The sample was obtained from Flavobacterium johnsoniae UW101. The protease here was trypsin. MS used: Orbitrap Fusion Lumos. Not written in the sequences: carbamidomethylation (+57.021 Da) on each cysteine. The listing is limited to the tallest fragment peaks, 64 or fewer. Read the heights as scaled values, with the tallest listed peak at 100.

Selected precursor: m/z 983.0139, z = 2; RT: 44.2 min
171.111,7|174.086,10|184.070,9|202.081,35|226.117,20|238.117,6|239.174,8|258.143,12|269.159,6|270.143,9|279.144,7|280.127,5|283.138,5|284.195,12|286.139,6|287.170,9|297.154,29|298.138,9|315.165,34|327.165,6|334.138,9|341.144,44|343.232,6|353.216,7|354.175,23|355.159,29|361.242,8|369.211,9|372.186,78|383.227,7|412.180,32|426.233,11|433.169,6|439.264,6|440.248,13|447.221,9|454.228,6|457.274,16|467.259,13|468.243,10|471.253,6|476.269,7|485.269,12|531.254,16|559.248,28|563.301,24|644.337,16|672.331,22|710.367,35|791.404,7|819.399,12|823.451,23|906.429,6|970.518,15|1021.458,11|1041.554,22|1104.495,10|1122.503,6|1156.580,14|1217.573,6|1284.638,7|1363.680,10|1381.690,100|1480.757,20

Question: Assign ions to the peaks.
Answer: 361.242 -> y3 +TIK, 476.269 -> y4 +D, 563.301 -> y5 +S, 710.367 -> y6 +F, 823.451 -> y7 +L, 970.518 -> y8 +F, 1041.554 -> y9 +A, 1156.580 -> y10 +D, 1284.638 -> y11 +Q, 1381.690 -> y12 +P, 1480.757 -> y13 +V, 202.081 -> b2 +NS, 315.165 -> b3 +I, 372.186 -> b4 +G, 485.269 -> b5 +I, 343.232 -> y3-H2O, 1363.680 -> y12-H2O, 184.070 -> b2-H2O, 297.154 -> b3-H2O, 298.138 -> b3-NH3, 354.175 -> b4-H2O, 355.159 -> b4-NH3, 467.259 -> b5-H2O, 468.243 -> b5-NH3, 174.086 -> a2, 287.170 -> a3, 457.274 -> a5, 171.111 -> internal IG, 226.117 -> internal PQ, 258.143 -> internal SIG, 284.195 -> internal IGI, 334.138 -> internal DAF, 341.144 -> internal PQD, 412.180 -> internal PQDA, 447.221 -> internal DAFL, 559.248 -> internal PQDAF, 672.331 -> internal PQDAFL

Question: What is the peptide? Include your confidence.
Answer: NSIGIVPQDAFLFSDTIK
Certainty: confident